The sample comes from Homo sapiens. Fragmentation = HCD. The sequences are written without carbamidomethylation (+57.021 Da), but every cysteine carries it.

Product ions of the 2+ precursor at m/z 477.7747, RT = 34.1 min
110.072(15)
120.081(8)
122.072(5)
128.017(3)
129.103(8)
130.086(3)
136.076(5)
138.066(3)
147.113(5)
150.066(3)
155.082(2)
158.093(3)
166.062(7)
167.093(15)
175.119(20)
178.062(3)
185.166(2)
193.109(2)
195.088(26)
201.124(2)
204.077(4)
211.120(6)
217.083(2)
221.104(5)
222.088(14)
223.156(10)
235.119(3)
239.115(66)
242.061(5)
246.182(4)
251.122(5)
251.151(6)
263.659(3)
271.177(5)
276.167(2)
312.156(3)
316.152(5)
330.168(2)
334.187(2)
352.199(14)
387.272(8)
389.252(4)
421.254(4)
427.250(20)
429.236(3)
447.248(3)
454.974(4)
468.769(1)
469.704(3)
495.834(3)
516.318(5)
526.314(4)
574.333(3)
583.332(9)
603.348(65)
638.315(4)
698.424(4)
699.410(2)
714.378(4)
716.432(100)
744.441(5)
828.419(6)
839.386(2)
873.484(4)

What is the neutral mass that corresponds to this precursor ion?
953.535 Da = 2 × (m/z − 1.00728).

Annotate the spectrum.
175.119 is y1 +R | 387.272 is y3 +VI | 516.318 is y4 +E | 603.348 is y5 +S | 716.432 is y6 +I | 427.250 is y7²⁺ +H | 239.115 is b2 +TH | 352.199 is b3 +I | 158.093 is y1-NH3 | 271.177 is y2-NH3 | 698.424 is y6-H2O | 699.410 is y6-NH3 | 221.104 is b2-H2O | 334.187 is b3-H2O | 211.120 is a2 | 468.769 is precursor-H2O²⁺ | 201.124 is int. IS | 217.083 is int. SE | 223.156 is int. HI-CO | 251.151 is int. HI | 312.156 is int. ISE-H2O | 316.152 is int. SEV | 330.168 is int. ISE | 429.236 is int. ISEV | 110.072 is immonium H

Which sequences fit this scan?
1. THISEVIR - 0.99